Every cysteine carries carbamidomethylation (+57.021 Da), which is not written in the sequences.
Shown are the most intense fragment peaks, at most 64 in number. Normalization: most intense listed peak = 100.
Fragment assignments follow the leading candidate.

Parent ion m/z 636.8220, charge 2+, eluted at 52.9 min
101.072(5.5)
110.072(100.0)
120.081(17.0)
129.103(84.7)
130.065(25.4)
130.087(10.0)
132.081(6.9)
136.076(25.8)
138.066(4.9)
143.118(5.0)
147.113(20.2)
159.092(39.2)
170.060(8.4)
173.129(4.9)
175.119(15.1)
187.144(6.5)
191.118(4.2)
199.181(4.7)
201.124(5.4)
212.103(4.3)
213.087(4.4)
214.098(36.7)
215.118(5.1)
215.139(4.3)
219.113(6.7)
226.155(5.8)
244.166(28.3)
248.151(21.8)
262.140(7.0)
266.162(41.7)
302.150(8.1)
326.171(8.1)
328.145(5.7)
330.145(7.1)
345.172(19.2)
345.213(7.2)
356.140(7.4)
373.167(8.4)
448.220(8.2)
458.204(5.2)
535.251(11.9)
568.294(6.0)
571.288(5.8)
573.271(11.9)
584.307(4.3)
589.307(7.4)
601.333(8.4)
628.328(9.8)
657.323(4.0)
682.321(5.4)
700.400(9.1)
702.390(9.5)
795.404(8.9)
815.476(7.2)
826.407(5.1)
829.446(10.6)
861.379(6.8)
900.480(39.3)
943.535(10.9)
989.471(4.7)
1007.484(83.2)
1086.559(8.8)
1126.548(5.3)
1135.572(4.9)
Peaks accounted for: y1 = 147.113, y2 = 262.140, y3 = 448.220, y4 = 535.251, y5 = 682.321, y6 = 795.404, y8 = 1007.484, y9 = 1135.572, y9++ = 568.294, b2 = 266.162, y1-H2O = 129.103, y1-NH3 = 130.087, y8-H2O = 989.471, b2-H2O = 248.151, internal PD = 213.087, internal KP = 226.155, internal PDL = 326.171, H immonium = 110.072, F immonium = 120.081, W immonium = 159.092
Top hit: HKPDLFSWDK
Match confidence: high, 99%
Mods: none; Molecular formula: C60H85N15O16; Theoretical neutral mass: 1271.6299 Da; Precursor mass error: -0.3 ppm; Explained intensity: 53%; From protein: Utrophin (UTRN, P46939); Species: Homo sapiens; Residues whose order the peaks leave open: P3-D4

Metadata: Sample origin: Homo sapiens. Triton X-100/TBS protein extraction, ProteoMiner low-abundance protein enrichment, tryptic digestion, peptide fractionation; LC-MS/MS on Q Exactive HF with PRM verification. Recorded for this sample: material: bladder tissue; method: LC-MS/MS, Q Exactive HF. enzyme=trypsin. The technique used to fragment the peptides was HCD.